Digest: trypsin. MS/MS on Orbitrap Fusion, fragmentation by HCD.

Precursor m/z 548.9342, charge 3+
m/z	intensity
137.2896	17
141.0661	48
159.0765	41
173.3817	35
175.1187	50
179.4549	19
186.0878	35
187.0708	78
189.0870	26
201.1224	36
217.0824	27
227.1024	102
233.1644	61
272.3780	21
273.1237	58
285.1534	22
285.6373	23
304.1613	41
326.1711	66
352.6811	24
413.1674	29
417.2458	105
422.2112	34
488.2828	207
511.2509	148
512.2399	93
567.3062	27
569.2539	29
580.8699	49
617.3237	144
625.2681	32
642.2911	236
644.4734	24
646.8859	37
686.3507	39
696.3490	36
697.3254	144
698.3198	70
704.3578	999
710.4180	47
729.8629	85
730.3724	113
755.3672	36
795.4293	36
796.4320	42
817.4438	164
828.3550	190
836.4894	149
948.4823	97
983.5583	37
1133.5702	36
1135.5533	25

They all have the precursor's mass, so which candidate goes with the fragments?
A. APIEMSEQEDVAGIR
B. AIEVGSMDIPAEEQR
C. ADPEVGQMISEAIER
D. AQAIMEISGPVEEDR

Final answer: C, ADPEVGQMISEAIER. Number of matched b and y ions: 1 for A, 1 for B, 17 for C and 1 for D.

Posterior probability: 0.99
Explained peaks:
a_2 159.0765
y_1 175.1187
internal-GQ 186.0878
b_2 187.0708
internal-SE-CO 189.0870
internal-IS 201.1224
internal-SE 217.0824
internal-PE 227.1024
internal-VGQ 285.1534
y_2 304.1613
internal-PEV 326.1711
y_6^2+ 352.6811
b_4 413.1674
y_3 417.2458
y_4 488.2828
internal-PEVGQ 511.2509
b_5 512.2399
b_6 569.2539
y_5 617.3237
internal-PEVGQM 642.2911
y_6-H2O 686.3507
b_7 697.3254
y_6 704.3578
y_13^2+ 729.8629
y_7 817.4438
b_8 828.3550
y_8 948.4823
y_10 1133.5702